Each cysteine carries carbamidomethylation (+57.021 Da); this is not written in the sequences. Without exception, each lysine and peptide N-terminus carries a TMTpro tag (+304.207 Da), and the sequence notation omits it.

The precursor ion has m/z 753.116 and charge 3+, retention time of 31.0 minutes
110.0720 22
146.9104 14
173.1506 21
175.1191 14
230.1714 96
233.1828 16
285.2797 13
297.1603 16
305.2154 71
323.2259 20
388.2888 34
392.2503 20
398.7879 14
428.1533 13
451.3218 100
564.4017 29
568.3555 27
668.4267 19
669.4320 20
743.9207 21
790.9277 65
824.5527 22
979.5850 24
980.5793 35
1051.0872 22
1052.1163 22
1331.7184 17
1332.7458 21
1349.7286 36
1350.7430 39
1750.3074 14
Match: SKPVDGGTDDIIK - 99%
Mods: only the fixed ones | Theoretical neutral mass: 2256.3147 Da | Matched intensity: 36% | Cleavages seen: 6 of 12 | Residues whose order the peaks leave open: P3-D5, G6-D10
Matched peaks: [(305.2154, "whole tag"), (392.2503, "b1"), (451.3218, "y1"), (564.4017, "y2"), (568.3555, "b5++"), (790.9277, "b10++"), (824.5527, "b2")]

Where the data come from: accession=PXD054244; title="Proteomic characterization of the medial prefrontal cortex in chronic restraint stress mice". The sample was prepared from Mus musculus. Sample conditions: material: medial prefrontal cortex. The digestion used trypsin. Mass spectrometer: Orbitrap Fusion Lumos.